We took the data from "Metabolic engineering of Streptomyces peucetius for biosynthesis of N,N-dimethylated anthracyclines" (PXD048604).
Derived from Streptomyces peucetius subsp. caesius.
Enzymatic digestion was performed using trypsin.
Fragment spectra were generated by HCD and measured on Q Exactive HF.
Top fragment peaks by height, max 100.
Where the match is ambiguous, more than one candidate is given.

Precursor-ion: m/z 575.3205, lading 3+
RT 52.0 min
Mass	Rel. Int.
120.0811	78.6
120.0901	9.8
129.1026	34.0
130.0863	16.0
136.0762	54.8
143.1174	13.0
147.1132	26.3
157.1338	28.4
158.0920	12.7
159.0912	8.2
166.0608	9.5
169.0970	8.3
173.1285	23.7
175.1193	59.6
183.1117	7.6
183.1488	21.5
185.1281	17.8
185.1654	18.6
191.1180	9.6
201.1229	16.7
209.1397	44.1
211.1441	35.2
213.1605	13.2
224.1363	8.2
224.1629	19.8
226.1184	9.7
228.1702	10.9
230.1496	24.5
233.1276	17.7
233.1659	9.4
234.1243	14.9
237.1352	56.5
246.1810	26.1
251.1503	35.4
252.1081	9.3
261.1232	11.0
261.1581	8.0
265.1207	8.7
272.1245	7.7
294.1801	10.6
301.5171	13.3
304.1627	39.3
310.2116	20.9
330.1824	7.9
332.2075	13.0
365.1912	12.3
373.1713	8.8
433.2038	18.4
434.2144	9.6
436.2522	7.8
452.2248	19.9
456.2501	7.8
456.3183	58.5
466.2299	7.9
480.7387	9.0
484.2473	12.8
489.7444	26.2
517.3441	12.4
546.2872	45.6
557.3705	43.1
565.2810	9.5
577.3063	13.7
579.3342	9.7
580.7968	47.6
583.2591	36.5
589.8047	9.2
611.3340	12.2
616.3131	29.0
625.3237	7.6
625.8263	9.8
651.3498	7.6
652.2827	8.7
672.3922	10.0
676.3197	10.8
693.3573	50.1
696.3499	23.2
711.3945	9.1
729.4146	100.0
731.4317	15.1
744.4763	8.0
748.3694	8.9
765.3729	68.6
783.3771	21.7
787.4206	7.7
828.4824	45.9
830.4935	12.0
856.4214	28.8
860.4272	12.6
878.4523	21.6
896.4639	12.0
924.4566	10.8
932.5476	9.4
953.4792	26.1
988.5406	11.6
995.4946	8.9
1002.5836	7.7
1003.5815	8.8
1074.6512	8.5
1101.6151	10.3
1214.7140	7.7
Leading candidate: IHNSMISLVGDTPLVK 99%
Mods: none | Precursor mass error: +3.4 ppm | Bonds covered: 12 of 15
Interpreted peaks: {"y7": 729.4146, "b7-H2O": 765.3729, "y4": 456.3183, "y8": 828.4824, "y5": 557.3705, "b2": 251.1503, "y1-H2O": 129.1026, "y1": 147.1132, "y2": 246.1810, "b6": 696.3499, "b7": 783.3771, "b8-H2O": 878.4523, "int. PLV": 310.2116, "b4": 452.2248, "y1-NH3": 130.0863, "b3": 365.1912, "b8": 896.4639, "y2-H2O": 228.1702, "y6": 672.3922, "b4-H2O": 434.2144, "int. VGDT": 373.1713, "int. VGD": 272.1245}
Another precursor seems to contribute: HVLGGFHTELSAPPYFIEER (4+), giving y1 175.1193, b2 237.1352, y2 304.1627, y3 433.2038, y4 546.2872, b6 611.3340, y5 693.3573, y6 856.4214